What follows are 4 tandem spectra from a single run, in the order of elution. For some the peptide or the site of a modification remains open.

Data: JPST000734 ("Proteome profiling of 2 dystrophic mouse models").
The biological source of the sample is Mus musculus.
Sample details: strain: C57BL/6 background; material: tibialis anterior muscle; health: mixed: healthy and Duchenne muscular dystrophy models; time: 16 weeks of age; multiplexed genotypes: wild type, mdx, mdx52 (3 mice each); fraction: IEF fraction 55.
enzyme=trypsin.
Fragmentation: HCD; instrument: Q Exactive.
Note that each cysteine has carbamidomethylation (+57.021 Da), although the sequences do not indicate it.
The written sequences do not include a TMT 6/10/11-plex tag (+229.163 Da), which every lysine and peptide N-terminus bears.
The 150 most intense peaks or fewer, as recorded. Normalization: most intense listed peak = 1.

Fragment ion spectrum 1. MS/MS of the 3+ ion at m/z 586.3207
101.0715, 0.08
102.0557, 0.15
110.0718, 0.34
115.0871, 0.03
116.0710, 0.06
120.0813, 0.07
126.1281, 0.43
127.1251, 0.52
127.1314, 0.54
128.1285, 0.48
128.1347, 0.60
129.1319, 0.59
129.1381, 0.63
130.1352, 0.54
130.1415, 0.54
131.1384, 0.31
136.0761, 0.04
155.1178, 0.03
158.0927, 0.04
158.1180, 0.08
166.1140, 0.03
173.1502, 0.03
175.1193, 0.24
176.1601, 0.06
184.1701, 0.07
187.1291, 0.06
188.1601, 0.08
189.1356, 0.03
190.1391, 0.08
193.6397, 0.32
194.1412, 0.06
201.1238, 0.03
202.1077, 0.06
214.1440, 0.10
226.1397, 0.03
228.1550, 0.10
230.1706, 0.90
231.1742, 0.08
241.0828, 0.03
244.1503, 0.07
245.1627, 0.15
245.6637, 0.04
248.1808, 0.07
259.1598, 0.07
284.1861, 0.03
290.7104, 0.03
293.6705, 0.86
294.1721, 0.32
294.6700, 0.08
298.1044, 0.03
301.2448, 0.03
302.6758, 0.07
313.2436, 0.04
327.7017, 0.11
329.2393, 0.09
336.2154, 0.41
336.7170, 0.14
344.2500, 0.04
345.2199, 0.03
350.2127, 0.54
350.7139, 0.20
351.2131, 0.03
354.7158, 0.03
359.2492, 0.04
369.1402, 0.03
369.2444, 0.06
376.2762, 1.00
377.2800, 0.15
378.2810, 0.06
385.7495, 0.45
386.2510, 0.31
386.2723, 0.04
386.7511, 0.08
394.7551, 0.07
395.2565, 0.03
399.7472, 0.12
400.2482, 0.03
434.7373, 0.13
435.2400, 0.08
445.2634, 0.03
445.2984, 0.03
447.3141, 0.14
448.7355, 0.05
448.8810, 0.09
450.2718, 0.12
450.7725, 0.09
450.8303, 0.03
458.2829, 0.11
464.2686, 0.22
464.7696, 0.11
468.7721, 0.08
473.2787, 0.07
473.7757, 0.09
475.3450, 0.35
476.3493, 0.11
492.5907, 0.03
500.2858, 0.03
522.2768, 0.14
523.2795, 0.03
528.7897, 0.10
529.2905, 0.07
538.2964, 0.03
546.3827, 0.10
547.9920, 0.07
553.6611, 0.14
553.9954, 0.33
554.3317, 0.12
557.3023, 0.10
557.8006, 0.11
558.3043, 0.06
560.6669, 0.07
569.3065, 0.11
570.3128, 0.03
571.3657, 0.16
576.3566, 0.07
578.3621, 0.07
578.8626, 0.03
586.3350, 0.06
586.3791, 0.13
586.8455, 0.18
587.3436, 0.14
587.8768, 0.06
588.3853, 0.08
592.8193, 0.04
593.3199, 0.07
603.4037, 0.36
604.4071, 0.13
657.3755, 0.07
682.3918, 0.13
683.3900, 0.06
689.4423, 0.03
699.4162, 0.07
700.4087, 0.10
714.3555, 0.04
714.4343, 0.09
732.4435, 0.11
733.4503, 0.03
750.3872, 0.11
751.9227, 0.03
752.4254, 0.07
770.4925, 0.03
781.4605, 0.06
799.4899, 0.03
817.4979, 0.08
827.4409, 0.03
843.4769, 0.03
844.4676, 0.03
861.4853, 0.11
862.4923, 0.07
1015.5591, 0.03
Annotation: imm. E = 102.0557, reporter = 126.1281, reporter = 127.1251, reporter = 127.1314, reporter = 128.1285, reporter = 128.1347, reporter = 129.1319, reporter = 129.1381, reporter = 130.1352, reporter = 130.1415, reporter = 131.1384, b1++ = 193.6397, b1++ isotope = 194.1412, intact tag = 230.1706, intact tag isotope = 231.1742, b2++ = 259.1598, b3-H3PO4++ = 293.6705, b3-H3PO4++ isotope = 294.1721, b4-H3PO4++ = 350.2127, b4-H3PO4++ isotope = 350.7139, b4-H3PO4++ 2nd isotope = 351.2131, y1-NH3+ = 359.2492, y1+ = 376.2762, y1+ isotope = 377.2800, y1+ 2nd isotope = 378.2810, b1+ = 386.2723, b5-H3PO4++ = 399.7472, b5-H3PO4++ isotope = 400.2482, b5++ = 448.7355, b6-H3PO4++ = 464.2686, b6-H3PO4++ isotope = 464.7696, y2+ = 475.3450, y2+ isotope = 476.3493, b2-NH3+ = 500.2858, b7-H3PO4++ = 528.7897, b7-H3PO4++ isotope = 529.2905, y3+ = 546.3827, parent-H3PO4+++ = 553.6611, b8-H3PO4++ = 557.3023, b8-H3PO4++ isotope = 557.8006, b8-H3PO4++ 2nd isotope = 558.3043, b9-H3PO4++ = 592.8193, y4+ = 603.4037, y4+ isotope = 604.4071, b4-H3PO4+ = 699.4162, y5-H2O+ = 714.4343, y5+ = 732.4435, y5+ isotope = 733.4503, y6-H2O+ = 843.4769, y6-NH3+ = 844.4676, y6+ = 861.4853, y6+ isotope = 862.4923
Leading candidate: RMS[+79.9663]LVEEGAVK (prob. 0.98)

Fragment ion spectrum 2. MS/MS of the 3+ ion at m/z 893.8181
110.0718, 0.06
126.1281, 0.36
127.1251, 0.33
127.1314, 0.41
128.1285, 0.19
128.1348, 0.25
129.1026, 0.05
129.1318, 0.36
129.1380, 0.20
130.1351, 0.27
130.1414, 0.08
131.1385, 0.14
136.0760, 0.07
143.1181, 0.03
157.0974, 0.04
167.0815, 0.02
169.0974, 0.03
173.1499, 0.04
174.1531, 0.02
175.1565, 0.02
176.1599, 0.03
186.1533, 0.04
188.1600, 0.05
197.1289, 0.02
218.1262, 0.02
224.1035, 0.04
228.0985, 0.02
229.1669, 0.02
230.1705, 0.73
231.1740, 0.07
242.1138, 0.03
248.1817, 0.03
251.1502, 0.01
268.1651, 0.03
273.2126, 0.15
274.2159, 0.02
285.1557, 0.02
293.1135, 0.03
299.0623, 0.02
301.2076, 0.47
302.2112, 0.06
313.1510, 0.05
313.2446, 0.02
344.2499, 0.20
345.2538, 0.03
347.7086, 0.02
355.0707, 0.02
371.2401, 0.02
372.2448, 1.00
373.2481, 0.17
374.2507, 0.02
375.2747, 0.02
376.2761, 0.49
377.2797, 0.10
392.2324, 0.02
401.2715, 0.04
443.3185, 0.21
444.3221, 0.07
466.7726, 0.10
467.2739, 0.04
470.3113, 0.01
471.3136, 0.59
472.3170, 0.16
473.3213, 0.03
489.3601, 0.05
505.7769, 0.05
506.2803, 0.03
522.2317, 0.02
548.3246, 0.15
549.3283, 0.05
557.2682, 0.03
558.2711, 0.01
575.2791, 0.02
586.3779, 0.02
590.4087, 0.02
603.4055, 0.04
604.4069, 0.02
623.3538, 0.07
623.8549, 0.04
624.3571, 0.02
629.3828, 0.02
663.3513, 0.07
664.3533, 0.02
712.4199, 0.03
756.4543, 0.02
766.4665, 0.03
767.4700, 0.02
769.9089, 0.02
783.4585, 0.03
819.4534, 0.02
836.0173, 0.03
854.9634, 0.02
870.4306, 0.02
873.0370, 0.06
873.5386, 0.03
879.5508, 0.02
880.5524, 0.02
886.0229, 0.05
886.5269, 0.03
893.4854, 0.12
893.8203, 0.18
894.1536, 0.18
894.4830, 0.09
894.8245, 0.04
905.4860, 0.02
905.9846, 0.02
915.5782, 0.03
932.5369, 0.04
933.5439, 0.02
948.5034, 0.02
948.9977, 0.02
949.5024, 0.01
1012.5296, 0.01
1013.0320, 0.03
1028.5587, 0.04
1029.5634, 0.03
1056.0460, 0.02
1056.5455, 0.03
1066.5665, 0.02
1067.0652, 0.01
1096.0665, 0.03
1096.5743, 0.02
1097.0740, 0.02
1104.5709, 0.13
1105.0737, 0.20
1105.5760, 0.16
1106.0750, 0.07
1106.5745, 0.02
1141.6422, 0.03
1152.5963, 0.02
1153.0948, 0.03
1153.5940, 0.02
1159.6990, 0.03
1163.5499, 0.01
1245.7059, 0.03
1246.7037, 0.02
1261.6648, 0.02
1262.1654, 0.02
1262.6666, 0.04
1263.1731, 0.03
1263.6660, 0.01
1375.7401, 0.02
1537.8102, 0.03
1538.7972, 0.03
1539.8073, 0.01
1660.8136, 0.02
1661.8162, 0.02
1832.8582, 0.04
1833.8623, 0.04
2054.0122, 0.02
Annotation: reporter = 126.1281, reporter = 127.1251, reporter = 127.1314, reporter = 128.1285, reporter = 128.1348, reporter = 129.1318, reporter = 129.1380, reporter = 130.1351, reporter = 130.1414, reporter = 131.1385, imm. Y = 136.0760, VP internal = 197.1289, PSG-H2O internal = 224.1035, intact tag = 230.1705, intact tag isotope = 231.1740, PSG internal = 242.1138, AVP internal = 268.1651, a1+ = 273.2126, a1+ isotope = 274.2159, YE internal = 293.1135, b1+ = 301.2076, b1+ isotope = 302.2112, PSGA internal = 313.1510, a2+ = 344.2499, a2+ isotope = 345.2538, b2+ = 372.2448, b2+ isotope = 373.2481, b2+ 2nd isotope = 374.2507, y1+ = 376.2761, y1+ isotope = 377.2797, a3+ = 443.3185, a3+ isotope = 444.3221, y6++ = 466.7726, y6++ isotope = 467.2739, b3+ = 471.3136, b3+ isotope = 472.3170, b3+ 2nd isotope = 473.3213, y3+ = 548.3246, y3+ isotope = 549.3283, y9++ = 623.3538, y9++ isotope = 623.8549, y9++ 2nd isotope = 624.3571, y4+ = 663.3513, y4+ isotope = 664.3533, b6+ = 712.4199, b7+ = 783.4585, y5+ = 819.4534, parent+++ = 893.4854, parent+++ isotope = 893.8203, parent+++ 2nd isotope = 894.1536, parent+++ 3rd isotope = 894.4830, y6+ = 932.5369, y6+ isotope = 933.5439, y15++ = 948.5034, y15++ isotope = 948.9977, y15++ 2nd isotope = 949.5024, y17++ = 1012.5296, y17++ isotope = 1013.0320, b10+ = 1028.5587, b10+ isotope = 1029.5634, y18++ = 1056.0460, y18++ isotope = 1056.5455, y19-NH3++ = 1096.0665, y19-NH3++ isotope = 1096.5743, y19-NH3++ 2nd isotope = 1097.0740, y19++ = 1104.5709, y19++ isotope = 1105.0737, y19++ 2nd isotope = 1105.5760, y19++ 3rd isotope = 1106.0750, b11+ = 1141.6422, y9+ = 1245.7059, y9+ isotope = 1246.7037, y11+ = 1537.8102
Leading candidate: AAVPSGASTGIYEALELRDGDK with an M+1 precursor (prob. 0.75)

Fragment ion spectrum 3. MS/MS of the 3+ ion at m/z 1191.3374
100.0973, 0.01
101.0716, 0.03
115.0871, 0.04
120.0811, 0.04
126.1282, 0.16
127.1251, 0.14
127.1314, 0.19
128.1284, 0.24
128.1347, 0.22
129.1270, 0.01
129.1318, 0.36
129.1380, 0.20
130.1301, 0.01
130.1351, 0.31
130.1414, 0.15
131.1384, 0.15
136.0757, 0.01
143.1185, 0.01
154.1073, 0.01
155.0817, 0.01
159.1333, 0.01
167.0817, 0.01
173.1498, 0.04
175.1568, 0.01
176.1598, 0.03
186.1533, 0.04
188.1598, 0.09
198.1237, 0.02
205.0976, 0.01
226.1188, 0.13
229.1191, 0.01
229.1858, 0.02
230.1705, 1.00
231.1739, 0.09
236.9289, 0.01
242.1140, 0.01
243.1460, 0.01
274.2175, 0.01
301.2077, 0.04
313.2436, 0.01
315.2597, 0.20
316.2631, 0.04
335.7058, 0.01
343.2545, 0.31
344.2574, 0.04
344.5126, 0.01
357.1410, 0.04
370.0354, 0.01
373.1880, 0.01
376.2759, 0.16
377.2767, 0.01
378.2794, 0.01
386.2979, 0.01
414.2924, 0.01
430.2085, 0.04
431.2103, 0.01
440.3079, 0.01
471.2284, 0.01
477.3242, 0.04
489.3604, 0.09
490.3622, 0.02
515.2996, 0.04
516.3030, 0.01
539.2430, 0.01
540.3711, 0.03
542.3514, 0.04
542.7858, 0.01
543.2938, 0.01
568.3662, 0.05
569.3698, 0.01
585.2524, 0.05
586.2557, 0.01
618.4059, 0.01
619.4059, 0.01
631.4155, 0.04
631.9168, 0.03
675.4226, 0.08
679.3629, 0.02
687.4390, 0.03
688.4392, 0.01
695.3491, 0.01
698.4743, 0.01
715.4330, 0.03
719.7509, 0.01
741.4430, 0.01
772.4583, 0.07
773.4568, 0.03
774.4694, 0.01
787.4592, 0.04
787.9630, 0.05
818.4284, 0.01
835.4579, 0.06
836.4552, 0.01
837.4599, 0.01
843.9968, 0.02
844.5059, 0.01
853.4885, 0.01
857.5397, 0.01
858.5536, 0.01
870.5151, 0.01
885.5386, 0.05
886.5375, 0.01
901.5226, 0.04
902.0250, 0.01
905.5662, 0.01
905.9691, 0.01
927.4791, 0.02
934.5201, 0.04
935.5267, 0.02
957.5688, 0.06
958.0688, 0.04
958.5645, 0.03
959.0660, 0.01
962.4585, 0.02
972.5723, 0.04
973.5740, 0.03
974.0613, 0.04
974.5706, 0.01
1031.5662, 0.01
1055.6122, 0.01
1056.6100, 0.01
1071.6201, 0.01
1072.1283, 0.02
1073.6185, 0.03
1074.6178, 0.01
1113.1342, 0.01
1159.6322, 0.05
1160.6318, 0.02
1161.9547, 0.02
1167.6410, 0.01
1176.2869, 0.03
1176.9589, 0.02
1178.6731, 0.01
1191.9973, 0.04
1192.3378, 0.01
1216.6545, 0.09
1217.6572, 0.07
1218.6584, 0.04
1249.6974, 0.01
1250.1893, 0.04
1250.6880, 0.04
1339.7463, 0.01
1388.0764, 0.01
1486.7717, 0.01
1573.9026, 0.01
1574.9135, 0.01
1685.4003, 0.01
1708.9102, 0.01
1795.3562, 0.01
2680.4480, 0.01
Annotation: imm. Q = 101.0716, imm. F = 120.0811, reporter = 126.1282, reporter = 127.1251, reporter = 127.1314, reporter = 128.1284, reporter = 128.1347, reporter = 129.1270, reporter = 129.1318, reporter = 129.1380, reporter = 130.1301, reporter = 130.1351, reporter = 130.1414, reporter = 131.1384, PG internal = 155.0817, PQ-CO internal = 198.1237, FG internal = 205.0976, PQ internal = 226.1188, DL internal = 229.1191, intact tag = 230.1705, intact tag isotope = 231.1739, PGS internal = 242.1140, a1+ = 315.2597, a1+ isotope = 316.2631, b1+ = 343.2545, b1+ isotope = 344.2574, PGSD internal = 357.1410, PQF internal = 373.1880, y1+ = 376.2759, y1+ isotope = 377.2767, PQFG internal = 430.2085, PQFG internal isotope = 431.2103, b2+ = 440.3079, y2+ = 489.3604, y2+ isotope = 490.3622, a3+ = 540.3711, PQFGI internal = 543.2938, b3+ = 568.3662, b3+ isotope = 569.3698, PGSDLD internal = 585.2524, PGSDLD internal isotope = 586.2557, y3+ = 618.4059, y3+ isotope = 619.4059, y4+ = 675.4226, a4+ = 687.4390, a4+ isotope = 688.4392, INIK internal = 698.4743, b4+ = 715.4330, b5+ = 772.4583, b5+ isotope = 773.4568, y10++ = 787.4592, y10++ isotope = 787.9630, y5-NH3+ = 818.4284, y5+ = 835.4579, y5+ isotope = 836.4552, y5+ 2nd isotope = 837.4599, y11++ = 843.9968, y11++ isotope = 844.5059, a6+ = 857.5397, b6+ = 885.5386, b6+ isotope = 886.5375, y6+ = 934.5201, y6+ isotope = 935.5267, y13++ = 957.5688, y13++ isotope = 958.0688, y13++ 2nd isotope = 958.5645, y13++ 3rd isotope = 959.0660, b7+ = 972.5723, b7+ isotope = 973.5740, b7+ 2nd isotope = 974.5706, b8-H2O+ = 1055.6122, b8-H2O+ isotope = 1056.6100, y15++ = 1071.6201, y15++ isotope = 1072.1283, b8+ = 1073.6185, b8+ isotope = 1074.6178, y8+ = 1159.6322, y8+ isotope = 1160.6318, y9+ = 1216.6545, y9+ isotope = 1217.6572, y9+ 2nd isotope = 1218.6584, y19++ = 1249.6974, y19++ isotope = 1250.1893, y19++ 2nd isotope = 1250.6880, y10+ = 1573.9026, y10+ isotope = 1574.9135
Leading candidate: LPQFGISTPGSDLDINIKGPQVCGELK with an M+1 precursor (prob. 0.98)

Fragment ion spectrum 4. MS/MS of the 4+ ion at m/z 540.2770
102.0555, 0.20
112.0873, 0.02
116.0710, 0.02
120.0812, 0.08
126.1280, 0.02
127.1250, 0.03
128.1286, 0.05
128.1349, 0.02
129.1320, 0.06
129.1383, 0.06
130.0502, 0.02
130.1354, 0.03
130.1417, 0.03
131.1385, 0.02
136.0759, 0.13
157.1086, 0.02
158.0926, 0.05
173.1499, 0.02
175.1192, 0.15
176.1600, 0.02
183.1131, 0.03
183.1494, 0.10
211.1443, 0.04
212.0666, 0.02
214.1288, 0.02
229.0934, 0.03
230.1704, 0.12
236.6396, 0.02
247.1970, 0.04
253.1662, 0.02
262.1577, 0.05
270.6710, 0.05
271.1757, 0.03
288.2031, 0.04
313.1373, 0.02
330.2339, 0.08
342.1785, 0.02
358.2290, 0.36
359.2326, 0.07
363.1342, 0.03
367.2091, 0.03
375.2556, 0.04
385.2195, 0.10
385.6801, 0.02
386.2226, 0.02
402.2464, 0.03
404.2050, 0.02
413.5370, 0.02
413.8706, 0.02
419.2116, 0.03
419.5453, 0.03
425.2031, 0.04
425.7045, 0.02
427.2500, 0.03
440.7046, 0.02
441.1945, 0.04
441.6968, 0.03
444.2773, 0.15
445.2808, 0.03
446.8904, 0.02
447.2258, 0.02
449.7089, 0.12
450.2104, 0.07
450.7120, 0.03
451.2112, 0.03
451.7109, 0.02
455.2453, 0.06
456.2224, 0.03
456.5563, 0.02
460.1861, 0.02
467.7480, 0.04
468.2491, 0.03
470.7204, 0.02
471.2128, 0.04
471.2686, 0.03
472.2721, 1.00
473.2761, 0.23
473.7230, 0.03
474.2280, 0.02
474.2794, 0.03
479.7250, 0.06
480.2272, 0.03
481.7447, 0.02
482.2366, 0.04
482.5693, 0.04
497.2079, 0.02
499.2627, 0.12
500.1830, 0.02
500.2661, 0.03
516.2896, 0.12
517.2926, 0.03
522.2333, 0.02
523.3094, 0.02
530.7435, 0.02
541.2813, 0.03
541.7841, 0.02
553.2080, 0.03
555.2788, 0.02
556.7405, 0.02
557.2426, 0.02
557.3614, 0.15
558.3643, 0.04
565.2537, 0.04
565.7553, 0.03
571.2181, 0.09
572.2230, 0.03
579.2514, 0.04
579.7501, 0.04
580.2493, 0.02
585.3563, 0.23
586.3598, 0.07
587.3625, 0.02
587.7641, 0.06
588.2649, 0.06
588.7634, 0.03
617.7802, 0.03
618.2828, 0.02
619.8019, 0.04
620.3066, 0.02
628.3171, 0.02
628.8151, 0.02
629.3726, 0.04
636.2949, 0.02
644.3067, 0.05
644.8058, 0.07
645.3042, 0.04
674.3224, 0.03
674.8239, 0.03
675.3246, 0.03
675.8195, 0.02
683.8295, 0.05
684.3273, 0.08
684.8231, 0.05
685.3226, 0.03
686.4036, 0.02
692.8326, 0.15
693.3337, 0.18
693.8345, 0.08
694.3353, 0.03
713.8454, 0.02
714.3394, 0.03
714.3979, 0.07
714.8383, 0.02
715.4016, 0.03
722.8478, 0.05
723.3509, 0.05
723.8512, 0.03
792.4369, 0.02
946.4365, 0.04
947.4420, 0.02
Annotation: imm. E = 102.0555, imm. R-NH3 = 112.0873, imm. F = 120.0812, reporter = 126.1280, reporter = 127.1250, reporter = 128.1286, reporter = 128.1349, reporter = 129.1320, reporter = 129.1383, reporter = 130.1354, reporter = 130.1417, reporter = 131.1385, imm. Y = 136.0759, y1-H2O+ = 157.1086, y1-NH3+ = 158.0926, y1+ = 175.1192, PL-CO internal = 183.1494, PL internal = 211.1443, NN internal = 229.0934, intact tag = 230.1704, y2+ = 288.2031, a1+ = 330.2339, INN internal = 342.1785, b1+ = 358.2290, b1+ isotope = 359.2326, y3-NH3+ = 385.2195, y3-NH3+ isotope = 386.2226, y3+ = 402.2464, a2+ = 444.2773, a2+ isotope = 445.2808, b2-NH3+ = 455.2453, b2+ = 472.2721, b2+ isotope = 473.2761, b2+ 2nd isotope = 474.2794, y4-NH3+ = 499.2627, y4-NH3+ isotope = 500.2661, y4+ = 516.2896, y4+ isotope = 517.2926, a3+ = 557.3614, a3+ isotope = 558.3643, b3+ = 585.3563, b3+ isotope = 586.3598, b3+ 2nd isotope = 587.3625, y9++ = 617.7802, y9++ isotope = 618.2828, y5+ = 629.3726, y10++ = 674.3224, y10++ isotope = 674.8239, y10++ 2nd isotope = 675.3246, a4+ = 686.4036, y11-H2O++ = 713.8454, y11-NH3++ = 714.3394, b4+ = 714.3979, y11-NH3++ isotope = 714.8383, b4+ isotope = 715.4016, y11++ = 722.8478, y11++ isotope = 723.3509, y11++ 2nd isotope = 723.8512, y6+ = 792.4369
Leading candidate: QNLEPLFEQYINNLR with a potassium ion in place of a proton (+37.956 Da); the site is not settled (prob. 0.90)